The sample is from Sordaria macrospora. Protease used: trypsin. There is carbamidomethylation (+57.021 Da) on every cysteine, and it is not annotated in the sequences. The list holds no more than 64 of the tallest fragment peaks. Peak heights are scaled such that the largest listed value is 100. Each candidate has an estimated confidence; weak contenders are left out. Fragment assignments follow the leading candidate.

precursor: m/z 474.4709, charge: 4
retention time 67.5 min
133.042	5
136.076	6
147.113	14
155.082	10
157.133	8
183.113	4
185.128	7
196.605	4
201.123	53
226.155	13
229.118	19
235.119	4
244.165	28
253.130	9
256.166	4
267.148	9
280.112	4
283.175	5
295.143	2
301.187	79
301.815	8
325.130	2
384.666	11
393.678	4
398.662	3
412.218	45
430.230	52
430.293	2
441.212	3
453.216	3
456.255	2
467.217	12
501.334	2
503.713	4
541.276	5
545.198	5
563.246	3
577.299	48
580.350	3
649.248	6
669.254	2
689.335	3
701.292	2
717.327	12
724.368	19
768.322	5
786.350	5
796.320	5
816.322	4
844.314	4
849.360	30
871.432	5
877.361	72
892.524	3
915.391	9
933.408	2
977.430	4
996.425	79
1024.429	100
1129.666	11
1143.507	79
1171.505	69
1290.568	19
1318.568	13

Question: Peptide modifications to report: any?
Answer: None.

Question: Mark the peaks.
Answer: y1+ = 147.11 | y2+ = 244.17 | y3+ = 301.19 | y4+ = 430.23 | y5+ = 577.30 | y6+ = 724.37 | y7+ = 871.43 | b2+ = 229.12 | b6+ = 717.33 | b7+ = 877.36 | b8+ = 1024.43 | b9+ = 1171.51 | b10+ = 1318.57 | y2-H2O+ = 226.16 | y3-H2O+ = 283.18 | y4-H2O+ = 412.22 | b8-H2O++ = 503.71 | a2+ = 201.12 | a6+ = 689.34 | a9+ = 1143.51 | a10+ = 1290.57 | internal GP = 155.08 | internal FF-CO = 267.15 | internal FF = 295.14 | immonium C(cam) = 133.04

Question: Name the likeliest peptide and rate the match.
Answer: DLVDHHCFFFFEGPK (secure, 99%)

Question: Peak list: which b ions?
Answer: b2, b6, b7, b8, b9 and b10.

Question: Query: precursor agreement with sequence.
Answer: The deviation from the calculated m/z of 474.4700 is +1.9 ppm.